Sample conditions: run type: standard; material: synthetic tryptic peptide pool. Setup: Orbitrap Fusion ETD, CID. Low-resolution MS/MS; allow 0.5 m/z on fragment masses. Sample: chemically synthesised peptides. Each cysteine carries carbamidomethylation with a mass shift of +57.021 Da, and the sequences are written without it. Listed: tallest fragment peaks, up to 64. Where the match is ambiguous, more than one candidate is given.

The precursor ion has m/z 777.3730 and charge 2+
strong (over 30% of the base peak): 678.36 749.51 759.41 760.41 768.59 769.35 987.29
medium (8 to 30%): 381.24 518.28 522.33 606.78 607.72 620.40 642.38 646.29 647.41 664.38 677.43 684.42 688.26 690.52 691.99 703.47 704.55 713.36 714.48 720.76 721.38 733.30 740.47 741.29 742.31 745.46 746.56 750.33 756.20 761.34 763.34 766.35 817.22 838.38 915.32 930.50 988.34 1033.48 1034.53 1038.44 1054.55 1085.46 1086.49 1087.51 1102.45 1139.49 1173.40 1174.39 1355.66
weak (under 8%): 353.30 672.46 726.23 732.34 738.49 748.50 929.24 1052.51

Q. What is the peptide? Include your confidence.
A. LPAVSVGLEECNHE
Certainty: 0.90

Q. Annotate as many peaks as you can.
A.
768.59	precursor-H2O^2
987.29	y8
1173.40	y10
988.34	y8+i
1086.49	y9
688.26	y5
1174.39	y10+i
1087.51	y9+i
720.76	y13^2
930.50	y7
817.22	y6
381.24	b4
353.30	a4
672.46	y12^2

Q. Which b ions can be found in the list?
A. b4.